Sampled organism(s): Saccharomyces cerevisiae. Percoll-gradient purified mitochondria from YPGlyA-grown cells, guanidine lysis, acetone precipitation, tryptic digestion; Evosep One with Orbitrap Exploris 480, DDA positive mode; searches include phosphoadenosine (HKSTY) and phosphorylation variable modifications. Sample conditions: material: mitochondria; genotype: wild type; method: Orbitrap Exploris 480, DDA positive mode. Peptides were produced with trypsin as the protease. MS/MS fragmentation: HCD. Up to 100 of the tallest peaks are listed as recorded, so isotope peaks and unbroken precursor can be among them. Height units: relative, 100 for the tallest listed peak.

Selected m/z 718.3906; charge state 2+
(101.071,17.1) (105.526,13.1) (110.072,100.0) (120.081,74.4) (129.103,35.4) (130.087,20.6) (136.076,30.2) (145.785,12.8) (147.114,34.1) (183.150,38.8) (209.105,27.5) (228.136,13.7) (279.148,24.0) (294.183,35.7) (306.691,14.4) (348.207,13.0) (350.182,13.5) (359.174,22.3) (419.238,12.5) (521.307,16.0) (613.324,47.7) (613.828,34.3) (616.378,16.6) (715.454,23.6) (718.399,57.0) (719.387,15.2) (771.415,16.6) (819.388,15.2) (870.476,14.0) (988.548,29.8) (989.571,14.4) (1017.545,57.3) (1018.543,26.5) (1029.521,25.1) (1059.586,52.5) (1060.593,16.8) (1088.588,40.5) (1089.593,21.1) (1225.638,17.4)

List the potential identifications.
PIHAFVSYNLFK
Estimated probability: 0.99

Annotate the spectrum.
immonium H at 110.072, immonium F at 120.081, y1-H2O at 129.103, y1-NH3 at 130.087, immonium Y at 136.076, y1 at 147.114, a2 at 183.150, int(HA) at 209.105, int(NL) at 228.136, y2 at 294.183, b3 at 348.207, b4 at 419.238, y4 at 521.307, y10 2+ at 613.324, y10 2+ M+1 at 613.828, p 2+ at 718.399, y6 at 771.415, y7 at 870.476, y8 at 1017.545, y8 M+1 at 1018.543, b9 at 1029.521, y9 at 1088.588, y9 M+1 at 1089.593, y10 at 1225.638

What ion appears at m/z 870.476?
The m/z 870.476 peak is y7, meaning the last 7 residues (VSYNLFK), charge 1+.